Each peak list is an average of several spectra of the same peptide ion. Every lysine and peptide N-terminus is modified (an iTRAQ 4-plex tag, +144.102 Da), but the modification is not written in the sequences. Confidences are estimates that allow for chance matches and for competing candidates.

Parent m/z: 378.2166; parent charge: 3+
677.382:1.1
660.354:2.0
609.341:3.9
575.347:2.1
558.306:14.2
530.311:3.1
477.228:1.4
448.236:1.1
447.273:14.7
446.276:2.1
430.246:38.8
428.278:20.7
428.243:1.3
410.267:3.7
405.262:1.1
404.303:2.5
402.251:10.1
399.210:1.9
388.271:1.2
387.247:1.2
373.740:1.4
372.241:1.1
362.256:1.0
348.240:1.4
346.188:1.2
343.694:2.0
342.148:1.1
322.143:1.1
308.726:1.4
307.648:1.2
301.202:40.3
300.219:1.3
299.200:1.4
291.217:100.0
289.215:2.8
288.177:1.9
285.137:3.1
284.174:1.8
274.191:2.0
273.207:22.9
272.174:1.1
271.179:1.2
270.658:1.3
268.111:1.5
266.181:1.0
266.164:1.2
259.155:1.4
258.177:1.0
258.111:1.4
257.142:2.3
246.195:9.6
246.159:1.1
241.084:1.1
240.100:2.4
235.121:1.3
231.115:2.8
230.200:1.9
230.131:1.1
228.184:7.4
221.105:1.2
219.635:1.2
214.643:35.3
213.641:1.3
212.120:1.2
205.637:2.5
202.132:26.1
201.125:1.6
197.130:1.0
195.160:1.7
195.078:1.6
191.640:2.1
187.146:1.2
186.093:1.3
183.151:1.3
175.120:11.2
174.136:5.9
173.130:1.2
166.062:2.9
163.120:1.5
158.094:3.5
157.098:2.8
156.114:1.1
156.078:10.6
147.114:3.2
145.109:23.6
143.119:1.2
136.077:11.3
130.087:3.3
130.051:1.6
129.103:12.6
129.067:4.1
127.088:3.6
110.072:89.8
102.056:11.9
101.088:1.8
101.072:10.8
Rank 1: GVEQFHK
P(correct): 98%
Alternatives: none
PTMs: only the fixed ones | Monoisotopic mass: 1131.6280 Da | Bond coverage: 6 of 6 | Stretches of unproven order: none
Matched peaks: 291.217 -> y1; 428.278 -> y2; 214.643 -> y2²⁺; 575.347 -> y3; 288.177 -> y3²⁺; 202.132 -> b1; 301.202 -> b2; 430.246 -> b3; 558.306 -> b4; 274.191 -> y1-NH3; 410.267 -> y2-H2O; 343.694 -> y4-NH3²⁺; 174.136 -> a1; 273.207 -> a2; 402.251 -> a3; 530.311 -> a4; 240.100 -> EQ-H2O internal; 257.142 -> FH-CO internal; 258.111 -> EQ internal; 285.137 -> FH internal; 101.072 -> Imm-Q; 102.056 -> Imm-E; 110.072 -> Imm-H; 145.109 -> whole tag

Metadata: Derived from Plasmodium falciparum. Fragmentation method: HCD.